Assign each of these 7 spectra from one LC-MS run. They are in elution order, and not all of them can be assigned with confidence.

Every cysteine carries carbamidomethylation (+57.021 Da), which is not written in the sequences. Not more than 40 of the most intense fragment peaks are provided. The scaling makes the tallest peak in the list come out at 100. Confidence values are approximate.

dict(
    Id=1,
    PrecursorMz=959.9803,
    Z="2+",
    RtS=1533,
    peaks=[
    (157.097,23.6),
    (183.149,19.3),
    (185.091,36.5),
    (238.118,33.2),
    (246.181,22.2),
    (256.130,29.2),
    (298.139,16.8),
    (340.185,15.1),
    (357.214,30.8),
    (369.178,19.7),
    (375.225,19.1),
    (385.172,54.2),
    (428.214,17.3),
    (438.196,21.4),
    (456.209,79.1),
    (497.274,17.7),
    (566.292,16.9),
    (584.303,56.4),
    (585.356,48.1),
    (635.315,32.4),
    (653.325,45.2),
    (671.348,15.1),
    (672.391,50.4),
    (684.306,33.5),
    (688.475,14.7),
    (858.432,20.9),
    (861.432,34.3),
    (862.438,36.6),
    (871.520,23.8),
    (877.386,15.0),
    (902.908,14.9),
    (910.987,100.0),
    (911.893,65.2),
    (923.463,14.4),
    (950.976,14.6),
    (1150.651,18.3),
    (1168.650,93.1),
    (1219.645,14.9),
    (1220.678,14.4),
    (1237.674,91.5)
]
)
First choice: SPAEAKS(ph)PAEAKSPIEVK [99%]
PTMs: phosphorylation on S7 | Elemental formula: C80H136N21O31P | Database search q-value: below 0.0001
Fragment annotation: 157.097 [a(2)], 185.091 [b(2)], 238.118 [b(3)-H2O], 246.181 [y(2)], 256.130 [b(3)], 298.139 [int. PAE], 340.185 [int. PIE], 357.214 [y(3)-H2O], 369.178 [int. PAEA], 375.225 [y(3)], 385.172 [b(4)], 428.214 [a(5)], 438.196 [b(5)-H2O], 456.209 [b(5)], 497.274 [int. PAEAK], 566.292 [b(6)-H2O], 584.303 [b(6)], 585.356 [y(5)], 653.325 [b(7)-H3PO4], 672.391 [y(6)], 871.520 [y(8)], 910.987 [precursor-H3PO4++], 950.976 [precursor-H2O++], 1150.651 [y(11)-H2O], 1168.650 [y(11)], 1237.674 [y(12)-H3PO4]

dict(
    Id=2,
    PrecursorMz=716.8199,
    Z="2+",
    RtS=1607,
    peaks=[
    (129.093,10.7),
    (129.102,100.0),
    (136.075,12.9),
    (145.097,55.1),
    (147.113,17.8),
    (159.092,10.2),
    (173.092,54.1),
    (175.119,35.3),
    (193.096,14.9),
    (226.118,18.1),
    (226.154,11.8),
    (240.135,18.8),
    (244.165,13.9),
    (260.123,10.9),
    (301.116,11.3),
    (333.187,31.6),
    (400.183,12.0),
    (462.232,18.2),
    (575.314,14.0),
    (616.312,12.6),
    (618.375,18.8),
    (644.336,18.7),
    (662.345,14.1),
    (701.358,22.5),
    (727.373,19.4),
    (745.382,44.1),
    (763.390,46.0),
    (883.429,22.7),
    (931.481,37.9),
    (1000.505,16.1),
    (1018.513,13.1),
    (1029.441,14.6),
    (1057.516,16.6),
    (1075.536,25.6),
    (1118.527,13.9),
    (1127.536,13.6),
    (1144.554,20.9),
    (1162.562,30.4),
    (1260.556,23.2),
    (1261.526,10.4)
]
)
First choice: TASGSS(ph)VTSLEGTR [70%]; else TASGSSVT(ph)SLEGTR [15%]; else TASGSSVTS(ph)LEGTR [10%]
Fragment annotation for the first candidate: 145.097 [a(2)], 173.092 [b(2)], 175.119 [y(1)], 260.123 [b(3)], 333.187 [y(3)], 462.232 [y(4)], 575.314 [y(5)], 644.336 [y(6)-H2O], 662.345 [y(6)], 745.382 [y(7)-H2O], 763.390 [y(7)], 931.481 [y(9)-H3PO4], 1018.513 [y(10)-H3PO4], 1075.536 [y(11)-H3PO4], 1162.562 [y(12)-H3PO4], 1260.556 [y(12)]

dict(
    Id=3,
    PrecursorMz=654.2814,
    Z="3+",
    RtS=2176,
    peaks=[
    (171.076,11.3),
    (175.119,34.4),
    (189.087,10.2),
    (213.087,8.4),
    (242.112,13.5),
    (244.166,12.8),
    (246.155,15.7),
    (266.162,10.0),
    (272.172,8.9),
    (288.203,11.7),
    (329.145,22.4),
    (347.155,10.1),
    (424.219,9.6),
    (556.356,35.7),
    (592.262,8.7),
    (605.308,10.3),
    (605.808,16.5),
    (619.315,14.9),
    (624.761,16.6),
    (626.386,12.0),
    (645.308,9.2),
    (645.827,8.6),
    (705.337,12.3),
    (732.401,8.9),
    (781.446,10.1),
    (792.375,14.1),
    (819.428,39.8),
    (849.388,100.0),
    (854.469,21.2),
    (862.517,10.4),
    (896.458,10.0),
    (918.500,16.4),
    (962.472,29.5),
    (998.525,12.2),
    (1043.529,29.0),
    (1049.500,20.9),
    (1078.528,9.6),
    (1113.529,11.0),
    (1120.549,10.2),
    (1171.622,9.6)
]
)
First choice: AQS(ph)CENLCVSLNDSKR [90%]
PTMs: phosphorylation on S3 | Elemental formula: C73H126N25O32PS2 | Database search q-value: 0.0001
Fragment annotation: 175.119 [y(1)], 619.315 [y(5)], 732.401 [y(6)], 819.428 [y(7)], 918.500 [y(8)], 1078.528 [y(9)]
Further peaks fit a co-eluting peptide: TSASIGSLCADAR, 2+, precursor 654.81. Ions: 189.087 [b(2)], 246.155 [y(2)], 347.155 [b(4)], 705.337 [y(6)], 849.388 [y(8)], 962.472 [y(9)], 1049.500 [y(10)]

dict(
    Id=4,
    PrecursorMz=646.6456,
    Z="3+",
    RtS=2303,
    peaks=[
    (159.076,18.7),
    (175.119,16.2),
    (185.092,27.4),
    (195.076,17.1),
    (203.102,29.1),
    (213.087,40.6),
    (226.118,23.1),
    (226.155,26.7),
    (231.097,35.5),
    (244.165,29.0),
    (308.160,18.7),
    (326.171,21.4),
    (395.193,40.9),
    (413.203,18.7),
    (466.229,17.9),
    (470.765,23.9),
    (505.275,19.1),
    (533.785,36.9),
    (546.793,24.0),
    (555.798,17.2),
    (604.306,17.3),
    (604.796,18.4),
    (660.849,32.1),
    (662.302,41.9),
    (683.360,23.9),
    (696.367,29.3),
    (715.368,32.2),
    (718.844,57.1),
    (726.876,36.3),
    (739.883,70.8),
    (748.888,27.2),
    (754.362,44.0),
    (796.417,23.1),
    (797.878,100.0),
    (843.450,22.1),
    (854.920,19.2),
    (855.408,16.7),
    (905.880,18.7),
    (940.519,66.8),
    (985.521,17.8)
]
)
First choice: ETISAIDTS(ph)PKENTPVR [98%]
PTMs: phosphorylation on S9 | Elemental formula: C78H133N22O33P | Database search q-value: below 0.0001
Fragment annotation: 159.076 [int. SA], 175.119 [y(1)], 203.102 [a(2)], 213.087 [b(2)-H2O], 226.155 [int. PK], 231.097 [b(2)], 326.171 [b(3)-H2O], 413.203 [b(4)-H2O], 470.765 [y(8)++], 505.275 [y(9)-H3PO4++], 555.798 [y(10)-H3PO4++], 662.302 [y(11)++], 715.368 [y(6)], 718.844 [y(12)++], 748.888 [y(14)-H3PO4++], 754.362 [y(13)++], 797.878 [y(14)++], 940.519 [y(8)]

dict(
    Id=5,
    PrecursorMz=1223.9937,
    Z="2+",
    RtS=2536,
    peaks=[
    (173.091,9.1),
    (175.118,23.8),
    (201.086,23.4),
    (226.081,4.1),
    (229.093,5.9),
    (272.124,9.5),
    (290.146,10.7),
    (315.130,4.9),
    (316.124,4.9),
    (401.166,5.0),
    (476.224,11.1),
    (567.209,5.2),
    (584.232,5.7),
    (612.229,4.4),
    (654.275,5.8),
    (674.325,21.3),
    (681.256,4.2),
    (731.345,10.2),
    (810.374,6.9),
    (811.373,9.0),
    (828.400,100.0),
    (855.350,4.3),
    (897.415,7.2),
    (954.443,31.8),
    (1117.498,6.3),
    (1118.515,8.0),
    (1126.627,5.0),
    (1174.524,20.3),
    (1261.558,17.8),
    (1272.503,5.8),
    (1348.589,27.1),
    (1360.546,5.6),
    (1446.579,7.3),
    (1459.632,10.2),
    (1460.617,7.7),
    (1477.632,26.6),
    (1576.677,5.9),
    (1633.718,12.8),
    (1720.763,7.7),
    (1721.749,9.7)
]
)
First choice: AEAENNSGVESSGYGS(ph)PGPTWDR [99%]
PTMs: phosphorylation on S16 | Elemental formula: C98H144N29O43P
Fragment annotation: 173.091 [a(2)], 175.118 [y(1)], 201.086 [b(2)], 229.093 [int. NN], 272.124 [b(3)], 290.146 [y(2)], 315.130 [int. AEN], 316.124 [int. NNS], 401.166 [b(4)], 476.224 [y(3)], 612.229 [b(6)-NH3], 674.325 [y(5)], 731.345 [y(6)], 811.373 [y(7)-NH3], 828.400 [y(7)], 855.350 [b(9)-NH3], 897.415 [y(8)-H3PO4], 954.443 [y(9)-H3PO4], 1117.498 [y(10)-H3PO4], 1174.524 [y(11)-H3PO4], 1261.558 [y(12)-H3PO4], 1272.503 [y(11)], 1348.589 [y(13)-H3PO4], 1446.579 [y(13)], 1477.632 [y(14)-H3PO4], 1633.718 [y(16)-H3PO4], 1720.763 [y(17)-H3PO4]

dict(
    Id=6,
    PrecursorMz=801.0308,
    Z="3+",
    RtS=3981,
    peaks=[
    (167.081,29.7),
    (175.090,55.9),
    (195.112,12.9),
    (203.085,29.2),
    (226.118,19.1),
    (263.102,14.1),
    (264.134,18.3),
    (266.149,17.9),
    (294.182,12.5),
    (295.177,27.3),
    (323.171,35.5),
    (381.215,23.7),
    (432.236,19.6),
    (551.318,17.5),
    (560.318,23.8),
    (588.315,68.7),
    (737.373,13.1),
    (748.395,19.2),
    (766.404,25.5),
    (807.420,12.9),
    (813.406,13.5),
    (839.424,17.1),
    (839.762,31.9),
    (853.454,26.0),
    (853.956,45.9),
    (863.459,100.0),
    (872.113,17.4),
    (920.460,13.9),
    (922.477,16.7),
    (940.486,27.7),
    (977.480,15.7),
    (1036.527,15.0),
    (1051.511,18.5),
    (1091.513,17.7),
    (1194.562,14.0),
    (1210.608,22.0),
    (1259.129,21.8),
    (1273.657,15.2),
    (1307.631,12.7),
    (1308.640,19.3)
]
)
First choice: AMFDYDKSKDS(ph)GLPSQGLSFK [55%]; else AMFDYDKS(ph)KDSGLPSQGLSFK [35%]; else anything else [10%]
Fragment annotation for the first candidate: 175.090 [a(2)], 203.085 [b(2)], 294.182 [y(2)], 381.215 [y(3)], 432.236 [y(8)++], 551.318 [y(5)], 748.395 [y(7)-H2O], 766.404 [y(7)], 863.459 [y(8)], 977.480 [y(18)-H3PO4++]

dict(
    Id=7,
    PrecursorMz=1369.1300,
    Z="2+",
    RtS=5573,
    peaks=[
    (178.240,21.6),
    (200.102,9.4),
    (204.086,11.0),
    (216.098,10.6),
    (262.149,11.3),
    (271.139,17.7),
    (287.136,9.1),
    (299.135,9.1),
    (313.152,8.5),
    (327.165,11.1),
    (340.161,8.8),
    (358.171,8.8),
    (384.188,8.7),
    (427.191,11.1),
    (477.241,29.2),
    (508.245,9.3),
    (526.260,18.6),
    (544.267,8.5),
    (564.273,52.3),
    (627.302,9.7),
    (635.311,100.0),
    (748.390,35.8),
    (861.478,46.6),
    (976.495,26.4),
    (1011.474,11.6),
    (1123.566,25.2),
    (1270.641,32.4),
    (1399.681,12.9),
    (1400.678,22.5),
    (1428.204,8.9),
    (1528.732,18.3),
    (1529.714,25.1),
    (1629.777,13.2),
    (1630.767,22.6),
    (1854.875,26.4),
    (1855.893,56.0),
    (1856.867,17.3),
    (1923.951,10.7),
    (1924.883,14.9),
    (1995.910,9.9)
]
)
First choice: AAQSSVTAS(ph)PQTEEFFDLIASSQSR [75%]; else AAQSSVT(ph)ASPQTEEFFDLIASSQSR [15%]; else anything else [10%]
Fragment annotation for the first candidate: 200.102 [int. AQ], 216.098 [int. QS], 262.149 [y(2)], 271.139 [b(3)], 287.136 [int. AQS], 327.165 [int. PQT], 340.161 [b(4)-H2O], 358.171 [b(4)], 427.191 [b(5)-H2O], 477.241 [y(4)], 526.260 [b(6)-H2O], 544.267 [b(6)], 564.273 [y(5)], 627.302 [b(7)-H2O], 635.311 [y(6)], 748.390 [y(7)], 861.478 [y(8)], 976.495 [y(9)], 1123.566 [y(10)], 1270.641 [y(11)], 1399.681 [y(12)], 1528.732 [y(13)], 1629.777 [y(14)], 1630.767 [y(14) iso1], 1854.875 [y(16)], 1855.893 [y(16) iso1]

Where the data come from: Taxon: Mus musculus. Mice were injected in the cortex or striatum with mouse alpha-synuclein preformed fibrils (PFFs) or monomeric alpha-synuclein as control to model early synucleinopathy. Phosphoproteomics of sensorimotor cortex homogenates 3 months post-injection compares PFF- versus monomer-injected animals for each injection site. Sample conditions: strain: C57; material: sensorimotor cortex homogenate; treatment: alpha-synuclein preformed fibrils; time: 3 months post-injection; extract: phosphopeptide enrichment (PolyMAC). Digestion: trypsin. The instrument in this experiment was Orbitrap Fusion Lumos; ions were fragmented by HCD.